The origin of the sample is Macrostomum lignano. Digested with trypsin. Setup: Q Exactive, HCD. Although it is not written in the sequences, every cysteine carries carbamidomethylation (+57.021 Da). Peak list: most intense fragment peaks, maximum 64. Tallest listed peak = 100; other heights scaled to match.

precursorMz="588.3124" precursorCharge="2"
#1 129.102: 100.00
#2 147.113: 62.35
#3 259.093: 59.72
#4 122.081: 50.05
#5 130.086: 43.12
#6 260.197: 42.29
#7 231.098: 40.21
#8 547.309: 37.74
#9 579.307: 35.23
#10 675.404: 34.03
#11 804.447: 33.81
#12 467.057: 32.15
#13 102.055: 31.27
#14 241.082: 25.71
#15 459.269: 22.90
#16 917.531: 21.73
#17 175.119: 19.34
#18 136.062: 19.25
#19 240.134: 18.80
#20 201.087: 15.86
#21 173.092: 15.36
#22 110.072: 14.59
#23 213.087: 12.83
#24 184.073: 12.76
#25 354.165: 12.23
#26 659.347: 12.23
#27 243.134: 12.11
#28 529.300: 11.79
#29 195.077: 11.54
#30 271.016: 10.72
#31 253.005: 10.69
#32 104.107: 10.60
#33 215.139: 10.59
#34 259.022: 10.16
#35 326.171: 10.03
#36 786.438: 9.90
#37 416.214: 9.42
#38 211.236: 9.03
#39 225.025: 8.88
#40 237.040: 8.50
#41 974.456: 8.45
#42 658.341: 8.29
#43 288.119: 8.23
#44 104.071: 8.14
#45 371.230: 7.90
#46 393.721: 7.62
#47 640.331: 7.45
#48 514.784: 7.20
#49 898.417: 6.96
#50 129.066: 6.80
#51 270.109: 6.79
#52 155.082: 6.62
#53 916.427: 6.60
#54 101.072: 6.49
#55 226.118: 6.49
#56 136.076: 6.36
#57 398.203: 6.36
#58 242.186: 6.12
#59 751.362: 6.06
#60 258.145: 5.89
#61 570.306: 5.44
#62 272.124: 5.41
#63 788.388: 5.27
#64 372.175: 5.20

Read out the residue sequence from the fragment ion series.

The 2+ precursor at m/z 588.3124 corresponds to a neutral mass of 1174.610 Da.

y series, read from the C-terminus, starting from water plus a proton (19.018):
y1 147.113: +128.095 = K
y2 260.197: +113.084 = L/I
y ion 547.309: +287.112 = a gap that may be T + W (this step gives no order)
y ion 675.404: +128.095 = K
y ion 804.447: +129.043 = E
y ion 917.531: +113.084 = L/I
What is left from the last y ion to MH+: 258.09 = possibly E + E

From the N-terminus, the b series, with one proton (1.007) as its origin:
b2 259.093: +258.086 = possibly E + E
b3 372.175: +113.082 = L/I
b ion 916.427: +544.252 = a stretch of undetermined residues
Remaining mass between the last b ion and MH+ - H2O: 241.18 = a gap that may be K + L/I (this step gives no order)

The steps fix [258.086]LEK[287.112]LK, where a mass stands for residues that they leave open. Leu and Ile weigh the same, so both are written L.

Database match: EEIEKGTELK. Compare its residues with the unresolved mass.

Gap 258.086 -> EE (258.085)
Gap 287.112 -> GTE (287.112)
The whole peptide comes to 1174.608 Da, against 1174.610 measured.

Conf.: 99%
Marked peaks:
m/z 102.055: a1
m/z 129.102: y1-H2O
m/z 130.086: y1-NH3
m/z 147.113: y1
m/z 215.139: EI-CO internal
m/z 231.098: a2
m/z 240.134: EK-H2O internal
m/z 241.082: b2-H2O
m/z 242.186: y2-H2O
m/z 243.134: EI internal
m/z 258.145: EK internal
m/z 259.093: b2
m/z 260.197: y2
m/z 270.109: GTE-H2O internal
m/z 288.119: GTE internal
m/z 354.165: b3-H2O
m/z 371.230: y3-H2O
m/z 372.175: b3
m/z 393.721: y7-H2O²⁺
m/z 416.214: EKGT internal
m/z 459.269: y8²⁺
m/z 514.784: y9-H2O²⁺
m/z 529.300: y5-H2O
m/z 547.309: y5
m/z 579.307: precursor-H2O²⁺
m/z 675.404: y6
m/z 786.438: y7-H2O
m/z 804.447: y7
m/z 898.417: b8-H2O
m/z 916.427: b8
m/z 917.531: y8